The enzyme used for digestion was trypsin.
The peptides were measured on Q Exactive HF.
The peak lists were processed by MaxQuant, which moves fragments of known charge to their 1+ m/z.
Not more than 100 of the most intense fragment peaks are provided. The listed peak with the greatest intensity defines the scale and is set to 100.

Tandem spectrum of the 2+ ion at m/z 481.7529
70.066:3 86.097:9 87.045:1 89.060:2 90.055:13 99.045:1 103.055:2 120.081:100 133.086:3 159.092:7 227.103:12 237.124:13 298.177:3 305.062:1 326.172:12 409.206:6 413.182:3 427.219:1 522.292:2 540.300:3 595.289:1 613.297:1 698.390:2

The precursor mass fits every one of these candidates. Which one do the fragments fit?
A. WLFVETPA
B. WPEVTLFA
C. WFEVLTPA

Candidate B. The number of matched b and y ions is 1 for A, 4 for B and 1 for C.

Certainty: 99%
Identified fragments:
immonium P 70.066
immonium L/I 86.097
y1 90.055
immonium F 120.081
immonium W 159.092
internal PE 227.103
y2 237.124
internal PEV 326.172
b3 413.182
internal PEVT 427.219
internal PEVTL 540.300
b5-H2O 595.289
b5 613.297